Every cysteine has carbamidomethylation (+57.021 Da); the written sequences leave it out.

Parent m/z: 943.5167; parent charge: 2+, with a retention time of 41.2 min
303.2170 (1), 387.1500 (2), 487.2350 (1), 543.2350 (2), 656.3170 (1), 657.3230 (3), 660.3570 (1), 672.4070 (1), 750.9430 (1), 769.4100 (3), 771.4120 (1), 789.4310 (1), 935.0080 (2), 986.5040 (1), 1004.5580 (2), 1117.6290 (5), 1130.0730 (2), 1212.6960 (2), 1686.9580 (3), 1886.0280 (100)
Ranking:
1. AEGEVGLILSEGTVIDRK (90%)
Mods: none | Elemental formula: C81H140N22O29 | Calculated monoisotopic mass: 1885.0157 Da | Precursor mass error: +1.7 ppm | Share of listed intensity explained: 88% | Bonds covered: 5 of 17 | Organism: Flavobacterium johnsoniae | Observed mass: 1885.019 Da
Fragment assignments: {"parent": 1886.0280, "y10": 1117.6290, "b8": 769.4100, "b6": 543.2350, "parent-NH3++": 935.0080, "y11-H2O": 1212.6960, "b4": 387.1500, "b7": 656.3170, "y12++": 672.4070, "y2": 303.2170}

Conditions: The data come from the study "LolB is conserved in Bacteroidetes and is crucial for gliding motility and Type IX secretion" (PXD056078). The sample derives from Flavobacterium johnsoniae. Proteolysis was carried out with trypsin. The experiment used timsTOF Pro as its mass spectrometer.